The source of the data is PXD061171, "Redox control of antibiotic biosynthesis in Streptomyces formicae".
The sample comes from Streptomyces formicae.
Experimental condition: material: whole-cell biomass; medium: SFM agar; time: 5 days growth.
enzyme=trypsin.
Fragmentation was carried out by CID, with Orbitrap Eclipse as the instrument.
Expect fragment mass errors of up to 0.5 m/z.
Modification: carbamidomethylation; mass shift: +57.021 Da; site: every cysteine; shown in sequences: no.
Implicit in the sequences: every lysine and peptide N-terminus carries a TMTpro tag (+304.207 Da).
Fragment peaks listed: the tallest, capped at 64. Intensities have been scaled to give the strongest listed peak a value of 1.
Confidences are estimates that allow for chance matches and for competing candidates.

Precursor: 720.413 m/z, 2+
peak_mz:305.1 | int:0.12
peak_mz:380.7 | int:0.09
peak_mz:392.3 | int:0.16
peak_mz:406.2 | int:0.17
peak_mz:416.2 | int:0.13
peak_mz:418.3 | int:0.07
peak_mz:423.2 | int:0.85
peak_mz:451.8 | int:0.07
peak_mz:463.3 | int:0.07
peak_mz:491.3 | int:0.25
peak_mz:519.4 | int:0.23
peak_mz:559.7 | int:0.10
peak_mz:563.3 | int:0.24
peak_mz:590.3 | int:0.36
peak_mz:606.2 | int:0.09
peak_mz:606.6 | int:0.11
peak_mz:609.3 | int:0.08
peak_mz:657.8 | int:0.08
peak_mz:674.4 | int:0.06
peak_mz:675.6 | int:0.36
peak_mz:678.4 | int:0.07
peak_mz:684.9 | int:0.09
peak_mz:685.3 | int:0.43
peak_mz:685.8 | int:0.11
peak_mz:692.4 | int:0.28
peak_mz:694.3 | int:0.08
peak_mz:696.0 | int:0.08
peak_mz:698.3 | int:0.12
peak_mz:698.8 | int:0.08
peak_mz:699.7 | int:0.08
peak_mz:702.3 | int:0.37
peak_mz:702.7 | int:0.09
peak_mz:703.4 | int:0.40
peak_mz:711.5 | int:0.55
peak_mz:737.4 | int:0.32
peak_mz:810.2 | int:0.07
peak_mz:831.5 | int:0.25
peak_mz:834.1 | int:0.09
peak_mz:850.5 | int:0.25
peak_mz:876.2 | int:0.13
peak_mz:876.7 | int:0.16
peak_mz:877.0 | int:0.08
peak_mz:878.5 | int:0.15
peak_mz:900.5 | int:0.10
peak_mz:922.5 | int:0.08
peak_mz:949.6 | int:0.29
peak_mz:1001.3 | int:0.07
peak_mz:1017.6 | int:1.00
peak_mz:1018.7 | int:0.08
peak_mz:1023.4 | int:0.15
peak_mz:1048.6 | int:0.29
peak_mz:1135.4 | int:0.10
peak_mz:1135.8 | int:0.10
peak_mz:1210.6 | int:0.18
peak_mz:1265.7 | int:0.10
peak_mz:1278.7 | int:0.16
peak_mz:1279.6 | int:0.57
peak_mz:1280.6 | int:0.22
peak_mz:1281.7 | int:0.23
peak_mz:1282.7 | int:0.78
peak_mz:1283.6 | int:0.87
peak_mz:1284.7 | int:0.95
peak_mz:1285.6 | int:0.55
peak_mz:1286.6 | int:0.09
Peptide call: SVVLGAADTFR (0.99)
Modified residues: only the fixed ones; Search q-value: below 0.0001; Source protein: Signal recognition particle receptor FtsY (ftsY, A0A291QGP8); Position in protein: 259-269; Protein's organism: Streptomyces formicae; Order not fixed by the main ion series: G5-A6, A7-D8, T9-F10
Peaks accounted for: 305.1: y5++ or y2-NH3+, 392.3: b1+, 406.2: y3-NH3+, 423.2: y3+, 463.3: a2+, 491.3: b2+, 590.3: b3+, 609.3: y5+, 703.4: b4+, 711.5: precursor-H2O++, 737.4: y7+, 831.5: b6+, 850.5: y8+, 949.6: y9+, 1017.6: b8+, 1018.7: b8+ isotope, 1048.6: y10+, 1265.7: b10+